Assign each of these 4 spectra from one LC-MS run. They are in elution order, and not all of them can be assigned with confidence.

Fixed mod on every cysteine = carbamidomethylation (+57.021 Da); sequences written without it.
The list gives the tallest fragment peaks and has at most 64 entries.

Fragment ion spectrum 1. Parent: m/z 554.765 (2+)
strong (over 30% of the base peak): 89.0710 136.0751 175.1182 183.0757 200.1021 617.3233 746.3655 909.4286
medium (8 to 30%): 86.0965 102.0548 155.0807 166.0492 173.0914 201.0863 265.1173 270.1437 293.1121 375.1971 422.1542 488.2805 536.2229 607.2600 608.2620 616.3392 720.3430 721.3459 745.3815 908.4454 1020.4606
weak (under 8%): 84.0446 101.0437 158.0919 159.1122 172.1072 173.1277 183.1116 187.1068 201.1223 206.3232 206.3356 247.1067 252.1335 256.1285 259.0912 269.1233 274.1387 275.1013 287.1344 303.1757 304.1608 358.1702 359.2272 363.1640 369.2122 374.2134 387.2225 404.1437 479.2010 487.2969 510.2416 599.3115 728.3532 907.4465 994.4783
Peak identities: y1 +R 175.1182 | y2 +Q[+0.9840] 304.1608 | y3 +A 375.1971 | y4 +I 488.2805 | y5 +E 617.3233 | y6 +E 746.3655 | y7 +Y 909.4286 | b2 +AQ 200.1021 | b3 +Y 363.1640 | y1-17 158.0919 | y2-17 287.1344 | y3-17 358.1702 | y5-18 599.3115 | y6-18 728.3532 | y8-17 1020.4606 | y8-18(2+) 510.2416 | b2-17 183.0757 | a2 172.1072 | internal AQ[+0.9840]-28 173.0914 | internal AQ[+0.9840] 201.0863 | internal EE 259.0912 | internal YE-28 265.1173 | internal YE-18 275.1013 | internal YE 293.1121 | internal YEE-18 404.1437 | internal YEE 422.1542 | imm E-18 84.0446 | imm L/I 86.0965 | imm E 102.0548 | imm Y 136.0751
Match: AQYEEIAQ[+0.9840]R
Match probability: 0.99
Calculated mass: 1107.5197 Da
Intensity explained: 66%
Bond coverage: 7 of 8
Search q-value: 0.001

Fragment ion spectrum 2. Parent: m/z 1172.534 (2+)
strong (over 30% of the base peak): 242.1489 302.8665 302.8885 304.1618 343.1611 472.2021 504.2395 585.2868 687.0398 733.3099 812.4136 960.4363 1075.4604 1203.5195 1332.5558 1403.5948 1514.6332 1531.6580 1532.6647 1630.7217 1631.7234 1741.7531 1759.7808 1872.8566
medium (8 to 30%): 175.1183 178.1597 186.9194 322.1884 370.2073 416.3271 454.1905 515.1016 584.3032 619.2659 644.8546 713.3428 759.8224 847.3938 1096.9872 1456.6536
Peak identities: y1 +R 175.1183 | y2 +E 304.1618 | y4 +AE 504.2395 | y5 +D 619.2659 | y6 +N 733.3099 | y8 +NL 960.4363 | y9 +D 1075.4604 | y10 +Q 1203.5195 | y11 +E 1332.5558 | y12 +A 1403.5948 | y13 +Q 1531.6580 | y14 +V 1630.7217 | b3 +NDL 343.1611 | b4 +Q[+0.9840] 472.2021 | b5 +L 585.2868 | b6 +Q 713.3428 | b7 +V 812.4136 | y13-17 1514.6332 | y15-17 1741.7531 | b4-18 454.1905 | internal LQ 242.1489 | y13 M+1 1532.6647 | y14 M+1 1631.7234
Match: NDLQ[+0.9840]LQVQAEQDNLNDAEER at M+1
Match probability: 0.85
Runners-up: something else (confidence 0.15)
Calculated mass: 2342.0622 Da
Intensity explained: 67%
Bond coverage: 15 of 19
From protein: Myosin-6 (Myh6, Q02566)
Location: 887-906
Protein's organism: Mus musculus

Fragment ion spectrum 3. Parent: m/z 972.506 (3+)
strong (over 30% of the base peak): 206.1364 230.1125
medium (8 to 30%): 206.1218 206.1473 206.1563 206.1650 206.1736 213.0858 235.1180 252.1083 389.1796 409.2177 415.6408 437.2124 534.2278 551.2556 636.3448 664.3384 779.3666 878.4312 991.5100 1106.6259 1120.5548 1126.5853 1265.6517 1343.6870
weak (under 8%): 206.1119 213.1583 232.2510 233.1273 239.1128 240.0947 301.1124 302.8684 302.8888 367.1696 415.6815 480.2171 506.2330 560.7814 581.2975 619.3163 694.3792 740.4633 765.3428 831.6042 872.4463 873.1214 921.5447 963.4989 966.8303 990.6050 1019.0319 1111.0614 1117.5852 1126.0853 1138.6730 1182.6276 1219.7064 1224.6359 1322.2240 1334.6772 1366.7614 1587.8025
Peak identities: y10 1106.6259 | y11 +I 1219.7064 | y12 +F 1366.7614 | y18(2+) 1019.0319 | y20(2+) +N[+0.9840]V 1126.0853 | y21(2+) +I 1182.6276 | y23(3+) +HN 872.4463 | b4 437.2124 | b5 +N 551.2556 | b6 +I 664.3384 | b7 +N[+0.9840] 779.3666 | b8 +V 878.4312 | b9 +L 991.5100 | b10 +E 1120.5548 | b10(2+) 560.7814 | b5-17 534.2278 | a4 409.2177 | a6 636.3448 | internal EGN 301.1124 | internal HNIN[+0.9840] 480.2171 | y20(2+) M+1 1126.5853
Match: LGEHNIN[+0.9840]VLEGNEQFIDAANIIKHPK at M+1
Match probability: 0.90
Calculated mass: 2913.4985 Da
Intensity explained: 36%
Bond coverage: 11 of 25
From protein: trypsin (Try10, Q792Z1)
Location: 73-98
Protein's organism: Mus musculus

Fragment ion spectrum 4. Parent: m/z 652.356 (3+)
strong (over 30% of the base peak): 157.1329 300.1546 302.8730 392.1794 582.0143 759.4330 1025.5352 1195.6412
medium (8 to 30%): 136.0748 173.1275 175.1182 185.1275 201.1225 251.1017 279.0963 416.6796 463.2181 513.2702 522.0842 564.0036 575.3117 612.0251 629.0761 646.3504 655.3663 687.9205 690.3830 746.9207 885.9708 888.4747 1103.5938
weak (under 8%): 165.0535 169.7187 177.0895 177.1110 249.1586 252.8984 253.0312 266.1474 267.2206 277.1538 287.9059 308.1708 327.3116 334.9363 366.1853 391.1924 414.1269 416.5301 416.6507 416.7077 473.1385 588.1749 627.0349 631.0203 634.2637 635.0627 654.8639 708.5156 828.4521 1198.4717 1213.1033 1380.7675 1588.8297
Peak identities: none made
Match: unknown

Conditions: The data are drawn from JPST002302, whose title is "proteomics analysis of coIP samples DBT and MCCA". Material from Mus musculus was analysed. Recorded for this sample: treatment: anti-DBT antibody pull-down. Enzymatic digestion was performed using trypsin. Setup: Q Exactive, HCD.